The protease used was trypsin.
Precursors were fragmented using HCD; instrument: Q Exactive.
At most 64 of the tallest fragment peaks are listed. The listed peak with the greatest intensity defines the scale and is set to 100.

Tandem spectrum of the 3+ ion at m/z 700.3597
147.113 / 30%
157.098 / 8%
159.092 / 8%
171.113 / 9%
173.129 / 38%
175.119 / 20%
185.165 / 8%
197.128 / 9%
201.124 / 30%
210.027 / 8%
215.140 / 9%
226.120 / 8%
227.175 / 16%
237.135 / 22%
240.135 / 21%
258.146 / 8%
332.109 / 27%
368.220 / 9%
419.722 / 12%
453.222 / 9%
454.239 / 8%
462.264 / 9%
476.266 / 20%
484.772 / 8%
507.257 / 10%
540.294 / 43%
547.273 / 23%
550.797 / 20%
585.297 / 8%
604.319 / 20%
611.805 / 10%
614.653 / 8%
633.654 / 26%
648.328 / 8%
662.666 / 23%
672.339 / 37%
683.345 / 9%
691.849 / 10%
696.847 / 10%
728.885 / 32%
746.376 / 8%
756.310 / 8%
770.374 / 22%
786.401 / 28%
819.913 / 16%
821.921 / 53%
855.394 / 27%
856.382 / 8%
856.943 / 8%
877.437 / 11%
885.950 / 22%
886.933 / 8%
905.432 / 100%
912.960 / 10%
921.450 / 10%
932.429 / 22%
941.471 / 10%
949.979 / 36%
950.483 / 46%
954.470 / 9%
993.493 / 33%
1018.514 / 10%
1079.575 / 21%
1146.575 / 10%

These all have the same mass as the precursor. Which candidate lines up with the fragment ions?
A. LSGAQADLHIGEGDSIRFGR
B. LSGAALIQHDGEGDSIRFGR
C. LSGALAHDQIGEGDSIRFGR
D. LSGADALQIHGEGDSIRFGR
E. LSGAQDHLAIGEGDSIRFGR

LSGAQADLHIGEGDSIRFGR, labeled A. Count the b and y ions that match: 13 for A, 10 for B, 10 for C, 11 for D and 11 for E.

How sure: high, 99%
Marked peaks: 173.13 = a2 | 175.12 = y1 | 201.12 = b2 | 240.14 = b3-H2O | 258.15 = b3 | 368.22 = y6 2+ | 454.24 = y8 2+ | 547.27 = y10 2+ | 633.65 = y18 3+ | 662.67 = y19 3+ | 672.34 = y12 2+ | 728.89 = y13 2+ | 786.40 = y14 2+ | 821.92 = y15 2+ | 877.44 = y16-NH3 2+ | 885.95 = y16 2+ | 912.96 = y17-NH3 2+ | 941.47 = y18-NH3 2+ | 949.98 = y18 2+ | 950.48 = y18 2+ isotope | 954.47 = b19-NH3 2+ | 993.49 = y19 2+ | 1018.51 = y9-H2O